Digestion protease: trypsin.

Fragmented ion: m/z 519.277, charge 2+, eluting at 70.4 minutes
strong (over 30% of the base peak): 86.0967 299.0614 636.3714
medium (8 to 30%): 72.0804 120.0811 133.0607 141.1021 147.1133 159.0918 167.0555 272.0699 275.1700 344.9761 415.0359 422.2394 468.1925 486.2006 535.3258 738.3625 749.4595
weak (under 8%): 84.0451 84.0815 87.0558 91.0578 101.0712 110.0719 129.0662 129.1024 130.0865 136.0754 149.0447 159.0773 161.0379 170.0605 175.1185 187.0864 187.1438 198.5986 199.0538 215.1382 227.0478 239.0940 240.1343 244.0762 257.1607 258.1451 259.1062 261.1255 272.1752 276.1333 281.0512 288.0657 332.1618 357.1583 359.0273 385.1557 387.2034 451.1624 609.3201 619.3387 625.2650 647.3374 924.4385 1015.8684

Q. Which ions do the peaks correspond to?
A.
m/z 86.0967: immonium L/I
m/z 636.3714: y5
m/z 120.0811: immonium F
m/z 272.0699: b2-NH3
m/z 422.2394: y3
m/z 535.3258: y4
m/z 749.4595: y6
m/z 147.1133: y1
m/z 275.1700: y2
m/z 486.2006: b4-NH3
m/z 276.1333: internal-FQ
m/z 258.1451: y2-NH3
m/z 215.1382: internal-IT
m/z 129.1024: y1-H2O
m/z 130.0865: y1-NH3
m/z 257.1607: y2-H2O
m/z 84.0451: immonium Q-NH3
m/z 84.0815: immonium K-NH3
m/z 187.1438: internal-IT-CO
m/z 385.1557: b3-NH3
m/z 101.0712: immonium Q
m/z 619.3387: y5-NH3

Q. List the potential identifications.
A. C(+57.02)QITLFQK [very strong, 99%]

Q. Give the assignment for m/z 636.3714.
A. The m/z 636.3714 peak is y5, meaning the last 5 residues (TLFQK), charge 1+.

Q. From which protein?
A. Uncharacterized protein (SMACR_03622, A0A8S9A2C8), residues 106 to 113.